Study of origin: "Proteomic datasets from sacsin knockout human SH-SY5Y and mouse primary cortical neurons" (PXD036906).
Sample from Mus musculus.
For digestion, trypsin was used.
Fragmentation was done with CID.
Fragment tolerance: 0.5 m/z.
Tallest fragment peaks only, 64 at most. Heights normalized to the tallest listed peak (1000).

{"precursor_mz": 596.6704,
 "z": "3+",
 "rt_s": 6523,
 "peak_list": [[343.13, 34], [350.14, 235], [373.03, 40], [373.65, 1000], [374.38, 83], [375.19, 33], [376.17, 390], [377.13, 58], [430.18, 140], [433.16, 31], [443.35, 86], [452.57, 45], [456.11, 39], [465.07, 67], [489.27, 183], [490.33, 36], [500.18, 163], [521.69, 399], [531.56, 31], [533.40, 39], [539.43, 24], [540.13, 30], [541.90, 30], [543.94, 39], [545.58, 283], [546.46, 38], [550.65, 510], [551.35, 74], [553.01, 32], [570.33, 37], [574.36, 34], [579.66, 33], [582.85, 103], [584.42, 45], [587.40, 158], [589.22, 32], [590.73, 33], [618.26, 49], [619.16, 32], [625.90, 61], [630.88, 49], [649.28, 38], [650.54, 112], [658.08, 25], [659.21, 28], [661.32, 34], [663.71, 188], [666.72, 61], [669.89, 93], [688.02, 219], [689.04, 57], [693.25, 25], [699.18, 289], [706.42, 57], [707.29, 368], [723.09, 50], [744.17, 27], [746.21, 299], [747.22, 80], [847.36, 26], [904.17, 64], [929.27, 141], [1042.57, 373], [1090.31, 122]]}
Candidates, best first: {"ENVIMTQILPC(cam)IK(tmt)": "near certain"}
Molecular formula: C76[13C]4H139N18[15N]O22S2; Monoisotopic mass: 1786.9888 Da; Mass error: +0.3 ppm; Share of listed intensity explained: 61%; Precursor neutral mass: 1786.989 Da
Assigned peaks: 373.65 y4++; 550.65 y7++; 521.69 b9++; 376.17 y1+; 1042.57 b9+; 707.29 b12++; 746.21 y4+; 688.02 b6+; 489.27 y2+; 587.40 b5+; 929.27 b8+; 430.18 y5++; 650.54 b11++; 747.22 y4+ M+1; 377.13 y1+ M+1; 689.04 b6+ M+1; 456.11 b4+; 649.28 y3+; 490.33 y2+ M+1; 343.13 b3+